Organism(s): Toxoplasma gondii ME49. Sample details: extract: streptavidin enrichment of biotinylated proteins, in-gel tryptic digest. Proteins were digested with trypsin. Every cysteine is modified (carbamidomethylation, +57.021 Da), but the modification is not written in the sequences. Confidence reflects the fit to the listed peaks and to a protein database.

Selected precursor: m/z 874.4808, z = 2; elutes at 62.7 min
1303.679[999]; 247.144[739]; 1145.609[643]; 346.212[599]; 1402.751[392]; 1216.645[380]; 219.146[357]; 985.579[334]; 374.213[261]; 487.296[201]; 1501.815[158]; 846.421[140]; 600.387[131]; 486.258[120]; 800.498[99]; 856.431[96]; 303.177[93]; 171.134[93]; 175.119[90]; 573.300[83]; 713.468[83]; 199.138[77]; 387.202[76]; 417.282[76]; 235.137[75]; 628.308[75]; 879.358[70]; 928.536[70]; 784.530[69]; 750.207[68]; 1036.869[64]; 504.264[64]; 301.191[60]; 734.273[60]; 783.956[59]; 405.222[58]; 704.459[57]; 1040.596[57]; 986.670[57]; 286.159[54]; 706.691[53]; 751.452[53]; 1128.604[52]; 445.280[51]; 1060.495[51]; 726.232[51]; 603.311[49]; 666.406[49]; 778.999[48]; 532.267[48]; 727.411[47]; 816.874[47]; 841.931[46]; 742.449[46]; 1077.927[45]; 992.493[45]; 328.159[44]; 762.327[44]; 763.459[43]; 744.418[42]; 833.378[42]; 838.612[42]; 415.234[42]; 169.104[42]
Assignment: FVVVSACGQSLLLAQR (prob. 99%)
Modifications: only the fixed ones; Calculated monoisotopic mass: 1746.9451 Da; Precursor mass error: +1.1 ppm; Protein: FAD Malate-dehydrogenase (MDH-FAD) (TGME49_288500, S8GHC9); Position in protein: 317-332; Taxon: Toxoplasma gondii; Order not fixed by the main ion series: F1-V2, G8-Q9
Assigned peaks:
  175.119 y1
  219.146 a2
  247.144 b2
  303.177 y2
  346.212 b3
  374.213 y3
  445.280 b4
  487.296 y4
  600.387 y5
  713.468 y6
  800.498 y7
  985.579 y9
  1145.609 y10
  1216.645 y11
  1303.679 y12
  1402.751 y13
  1501.815 y14